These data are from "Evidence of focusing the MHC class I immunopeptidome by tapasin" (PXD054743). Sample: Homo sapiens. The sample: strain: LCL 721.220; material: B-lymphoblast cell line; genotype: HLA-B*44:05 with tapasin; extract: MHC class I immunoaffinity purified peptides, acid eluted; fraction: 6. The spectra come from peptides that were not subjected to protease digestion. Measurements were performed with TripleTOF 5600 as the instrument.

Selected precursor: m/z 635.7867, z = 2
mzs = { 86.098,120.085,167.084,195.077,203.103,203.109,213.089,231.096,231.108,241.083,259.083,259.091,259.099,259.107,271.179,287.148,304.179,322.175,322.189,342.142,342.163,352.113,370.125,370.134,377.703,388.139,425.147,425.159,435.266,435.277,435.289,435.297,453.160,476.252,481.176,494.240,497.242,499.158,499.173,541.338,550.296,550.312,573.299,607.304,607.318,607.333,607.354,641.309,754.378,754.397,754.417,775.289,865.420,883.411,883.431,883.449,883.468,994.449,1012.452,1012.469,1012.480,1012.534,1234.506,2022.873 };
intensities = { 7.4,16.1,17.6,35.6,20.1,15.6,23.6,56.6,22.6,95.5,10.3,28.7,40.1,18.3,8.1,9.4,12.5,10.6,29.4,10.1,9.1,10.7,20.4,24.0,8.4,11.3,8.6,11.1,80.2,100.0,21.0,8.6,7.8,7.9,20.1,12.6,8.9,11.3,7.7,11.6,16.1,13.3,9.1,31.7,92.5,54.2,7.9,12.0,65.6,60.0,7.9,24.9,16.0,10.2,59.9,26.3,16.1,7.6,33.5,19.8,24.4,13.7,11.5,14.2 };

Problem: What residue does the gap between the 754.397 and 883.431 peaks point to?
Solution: The gap comes to 129.034. The residue that fits is glutamate (E), residue mass 129.043.

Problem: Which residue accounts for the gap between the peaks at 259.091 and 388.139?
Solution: Here the gap is 129.048, a match for glutamate (E) with its residue mass of 129.043.

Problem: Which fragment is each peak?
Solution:
86.098: immonium L/I
231.096: a2
241.083: b2-18
259.091: b2
271.179: y2-17
370.125: b3-18
377.703: y6^2+
388.139: b3
435.266: y3
499.173: b4-18
550.296: y4
607.318: y5
754.397: y6
865.420: y7-18
883.431: y7
994.449: y8-18
1012.469: y8

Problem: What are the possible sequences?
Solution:
  EEEEFGDFRL: 99%

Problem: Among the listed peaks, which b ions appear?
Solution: b2 and b3.

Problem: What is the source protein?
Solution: Claspin (CLSPN, Q9HAW4), residues 994 to 1003.

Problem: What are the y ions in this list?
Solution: y3, y4, y5, y6, y7 and y8.